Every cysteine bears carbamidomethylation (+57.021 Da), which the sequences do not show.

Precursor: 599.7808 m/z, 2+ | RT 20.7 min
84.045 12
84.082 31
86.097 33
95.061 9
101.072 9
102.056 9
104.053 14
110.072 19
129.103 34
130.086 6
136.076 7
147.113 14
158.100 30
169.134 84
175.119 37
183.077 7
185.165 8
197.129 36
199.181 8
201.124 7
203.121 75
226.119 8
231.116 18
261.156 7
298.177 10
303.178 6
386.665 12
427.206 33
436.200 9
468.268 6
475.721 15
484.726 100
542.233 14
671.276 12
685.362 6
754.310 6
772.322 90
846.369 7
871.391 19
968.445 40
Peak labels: 84.05 (imm E-H2O), 102.06 (imm E), 104.05 (imm M), 110.07 (imm H), 169.13 (internal VP-CO), 175.12 (y1), 197.13 (internal VP), 201.12 (internal VT), 203.12 (a2), 231.12 (b2), 298.18 (internal PVT), 386.67 (y6 2+), 427.21 (y3), 436.20 (y7 2+), 475.72 (y8-H2O 2+), 484.73 (y8 2+), 542.23 (y4), 671.28 (y5), 754.31 (y6-H2O), 772.32 (y6), 871.39 (y7), 968.45 (y8)
Proposed peptides:
#1 MVPVTEDHDR, 99%
Mods: none
Theoretical neutral mass: 1197.5448 Da
Intensity explained: 74%
Protein match: Biliverdin reductase B (BLVRB, A0A671VDX8)
Location: 126-135
Observed mass: 1197.547 Da
Residues whose order the peaks leave open: M1-V2, H8-D9

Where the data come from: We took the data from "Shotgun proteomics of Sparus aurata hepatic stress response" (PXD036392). The sample derives from Sparus aurata. Sample details: material: liver; trial: overcrowding; time: 54 days. The digesting enzyme was trypsin. Instrument: Q Exactive.